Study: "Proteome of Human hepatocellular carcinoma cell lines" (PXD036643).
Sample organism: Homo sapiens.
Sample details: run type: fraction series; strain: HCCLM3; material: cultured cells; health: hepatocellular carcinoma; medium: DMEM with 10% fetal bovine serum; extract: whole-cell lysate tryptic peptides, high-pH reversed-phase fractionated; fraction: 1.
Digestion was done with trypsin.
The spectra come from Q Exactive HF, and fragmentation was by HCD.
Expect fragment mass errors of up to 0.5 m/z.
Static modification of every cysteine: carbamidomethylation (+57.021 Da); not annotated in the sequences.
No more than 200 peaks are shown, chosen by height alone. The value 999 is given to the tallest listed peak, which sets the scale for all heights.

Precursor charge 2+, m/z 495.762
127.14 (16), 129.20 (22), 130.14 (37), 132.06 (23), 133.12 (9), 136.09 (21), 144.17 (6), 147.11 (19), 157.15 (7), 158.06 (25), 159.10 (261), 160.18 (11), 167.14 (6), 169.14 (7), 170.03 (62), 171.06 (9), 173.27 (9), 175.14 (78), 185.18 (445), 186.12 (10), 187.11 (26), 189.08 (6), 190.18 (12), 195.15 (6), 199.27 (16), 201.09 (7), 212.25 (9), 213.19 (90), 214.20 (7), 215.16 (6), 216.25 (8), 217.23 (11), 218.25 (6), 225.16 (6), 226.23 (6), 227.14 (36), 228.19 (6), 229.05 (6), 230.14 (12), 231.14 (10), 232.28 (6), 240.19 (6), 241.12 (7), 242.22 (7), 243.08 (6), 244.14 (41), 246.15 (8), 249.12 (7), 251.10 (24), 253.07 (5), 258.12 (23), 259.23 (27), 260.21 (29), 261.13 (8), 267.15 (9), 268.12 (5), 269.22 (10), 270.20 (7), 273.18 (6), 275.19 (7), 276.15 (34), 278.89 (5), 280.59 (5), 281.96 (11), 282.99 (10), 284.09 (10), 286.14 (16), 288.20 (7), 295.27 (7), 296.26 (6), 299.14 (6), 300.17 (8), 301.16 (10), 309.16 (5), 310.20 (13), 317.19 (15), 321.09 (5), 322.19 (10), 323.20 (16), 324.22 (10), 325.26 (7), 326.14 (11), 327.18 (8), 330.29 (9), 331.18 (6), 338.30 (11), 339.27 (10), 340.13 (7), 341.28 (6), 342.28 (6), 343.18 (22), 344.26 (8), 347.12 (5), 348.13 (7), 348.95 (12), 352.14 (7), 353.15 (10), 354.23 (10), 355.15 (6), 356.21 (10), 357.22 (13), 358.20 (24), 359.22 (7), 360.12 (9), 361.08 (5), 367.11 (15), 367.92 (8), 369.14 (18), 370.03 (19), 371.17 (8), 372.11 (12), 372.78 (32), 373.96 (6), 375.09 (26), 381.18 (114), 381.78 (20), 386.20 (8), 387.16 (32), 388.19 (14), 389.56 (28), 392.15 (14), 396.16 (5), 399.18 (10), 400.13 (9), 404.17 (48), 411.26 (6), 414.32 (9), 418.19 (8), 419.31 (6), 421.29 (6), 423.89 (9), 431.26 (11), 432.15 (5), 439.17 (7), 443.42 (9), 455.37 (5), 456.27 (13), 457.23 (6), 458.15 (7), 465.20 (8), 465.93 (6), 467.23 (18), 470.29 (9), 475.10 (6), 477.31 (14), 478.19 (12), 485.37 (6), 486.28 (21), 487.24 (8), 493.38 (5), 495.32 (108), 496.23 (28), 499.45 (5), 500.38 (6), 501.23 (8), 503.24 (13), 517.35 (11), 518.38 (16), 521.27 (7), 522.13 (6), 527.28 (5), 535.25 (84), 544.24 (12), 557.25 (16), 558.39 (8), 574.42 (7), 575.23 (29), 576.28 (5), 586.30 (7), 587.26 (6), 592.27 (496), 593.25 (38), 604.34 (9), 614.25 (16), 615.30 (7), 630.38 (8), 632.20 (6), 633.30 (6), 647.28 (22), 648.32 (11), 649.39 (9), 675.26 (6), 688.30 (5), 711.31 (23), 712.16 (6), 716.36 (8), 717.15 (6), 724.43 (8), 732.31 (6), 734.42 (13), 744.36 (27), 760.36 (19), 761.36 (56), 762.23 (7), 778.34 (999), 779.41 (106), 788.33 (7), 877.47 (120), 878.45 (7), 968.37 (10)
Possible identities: {"IVWGMQTR": 0.99}
Modified residues: none | Elemental formula: C44H71N13O11S | Theoretical neutral mass: 989.5117 Da | Explained intensity: 60% | Cleavages seen: 7 of 7 | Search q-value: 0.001 | Source protein: ATP-citrate synthase (ACLY, P53396) | Protein positions: 500-507 | Cleavage: one end was not made by the enzyme | Stretches of unproven order: none
Fragment matches: 175.14 y1; 276.15 y2; 404.17 y3; 535.25 y4; 592.27 y5; 778.34 y6; 877.47 y7; 213.19 b2; 158.06 y1-NH3; 258.12 y2-H2O; 387.16 y3-NH3; 575.23 y5-NH3; 761.36 y6-NH3; 381.18 b3-H2O; 185.18 a2; 159.10 imm W; 576.28 y5-NH3 M+1; 593.25 y5 M+1; 762.23 y6-NH3 M+1; 779.41 y6 M+1; 878.45 y7 M+1